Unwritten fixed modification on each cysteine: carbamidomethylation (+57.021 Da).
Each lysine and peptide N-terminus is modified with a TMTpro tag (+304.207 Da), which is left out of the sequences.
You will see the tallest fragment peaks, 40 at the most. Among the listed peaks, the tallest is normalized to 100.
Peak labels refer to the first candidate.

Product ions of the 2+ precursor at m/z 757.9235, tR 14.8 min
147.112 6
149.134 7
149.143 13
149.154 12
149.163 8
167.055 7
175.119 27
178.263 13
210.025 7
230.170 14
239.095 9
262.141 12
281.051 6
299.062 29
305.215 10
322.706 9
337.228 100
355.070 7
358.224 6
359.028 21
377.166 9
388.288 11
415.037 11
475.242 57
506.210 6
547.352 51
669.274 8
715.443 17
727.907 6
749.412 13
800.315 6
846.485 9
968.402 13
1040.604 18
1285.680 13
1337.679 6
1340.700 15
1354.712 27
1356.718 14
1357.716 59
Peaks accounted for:
y1+ +R: 175.12
y3+ +YH: 475.24
b4+: 1040.60
precursor-NH3++: 749.41
intact tag: 305.22
Rank 1: MKGDYHR - 90%
Modified residues: only the fixed ones; Theoretical neutral mass: 1513.8321 Da; Precursor mass error: +0.3 ppm; Source protein: 14-3-3 protein epsilon (Ywhae, P62259); Position in protein: 124-130; Order taken from the database: M1-D4, Y5-H6

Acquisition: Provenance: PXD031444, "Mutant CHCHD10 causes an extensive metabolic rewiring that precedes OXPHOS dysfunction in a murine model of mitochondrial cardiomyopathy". Source organism: Mus musculus. Recorded for this sample: material: heart. Proteolysis: trypsin. Mass spectrometer: Orbitrap Fusion Lumos. Fragmentation method: HCD.